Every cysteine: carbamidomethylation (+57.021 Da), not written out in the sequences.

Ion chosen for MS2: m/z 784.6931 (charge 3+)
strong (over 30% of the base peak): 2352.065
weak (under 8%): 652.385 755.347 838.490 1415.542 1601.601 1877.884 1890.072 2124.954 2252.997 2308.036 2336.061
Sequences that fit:
  VEDMAELTCLNEASVLHNLR plus a calcium ion in place of two protons (+37.947 Da), site not determined (confidence 40%)
What each peak is:
- 652.39: y_5+
- 838.49: y_7+
- 1601.60: b_14+
- 1877.88: y_16+
- 2253.00: y_19+
- 2352.07: parent+

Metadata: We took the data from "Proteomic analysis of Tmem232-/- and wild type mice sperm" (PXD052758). Source species: Mus musculus. Recorded for this sample: material: sperm from caudal epididymis; time: 8 weeks old; multiplexed genotypes: Tmem232 knockout and wild type. The peptides result from digestion with trypsin. Data were collected on timsTOF Pro. Processing: isotope clusters collapsed and converted to charge 1; other peaks left as measured.